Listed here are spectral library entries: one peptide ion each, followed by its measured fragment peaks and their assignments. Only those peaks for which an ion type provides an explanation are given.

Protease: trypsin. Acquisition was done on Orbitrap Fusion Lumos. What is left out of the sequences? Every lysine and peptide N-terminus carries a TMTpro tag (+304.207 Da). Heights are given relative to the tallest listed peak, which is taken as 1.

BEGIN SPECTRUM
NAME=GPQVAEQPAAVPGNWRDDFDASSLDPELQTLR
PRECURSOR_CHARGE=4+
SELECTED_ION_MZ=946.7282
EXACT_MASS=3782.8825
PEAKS
169.0969  0.08 int. PA; 175.1188  0.03 y1
201.0864  0.06 int. AE; 240.0976  0.04 int. EQ-H2O
240.1340  0.19 int. PAA; 258.1082  0.05 int. EQ
329.1445  0.05 int. AEQ; 339.2031  0.06 int. PAAV
362.2353  0.09 b1; 428.7489  0.04 y7^2
587.3456  0.60 b3; 630.3918  0.08 y5
658.4235  0.08 a4; 686.4142  0.46 b4
757.4506  0.28 b5; 856.4866  1.00 y7
886.4940  0.27 b6; 971.5071  0.08 y8
1014.5533  0.33 b7; 1208.0602  0.05 y21-NH3^2
1216.5753  0.60 y21^2; 1266.1151  0.06 y22^2
1301.6262  0.08 y23^2; 1329.6967  0.13 y12
1337.1525  0.05 y24^2; 1337.6489  0.11 y24^2+i
1385.6733  0.37 y25^2
END SPECTRUM
Match confidence: 99%

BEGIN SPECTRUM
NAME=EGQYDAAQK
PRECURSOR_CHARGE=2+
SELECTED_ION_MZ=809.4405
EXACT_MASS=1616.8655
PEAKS
305.2144  0.24 tag ion; 434.2543  0.50 b1
451.3185  0.35 y1; 491.2780  0.17 b2
579.3776  0.50 y2; 591.3365  0.18 a3
619.3330  0.35 b3; 650.4142  0.24 y3
721.4502  0.72 y4; 782.3962  0.17 b4
836.4762  0.28 y5; 897.4274  1.00 b5
968.4611  0.41 b6; 999.5427  0.27 y6
1039.4968  0.28 b7; 1167.5593  0.30 b8
1184.6196  0.28 y8
END SPECTRUM
Match confidence: 99%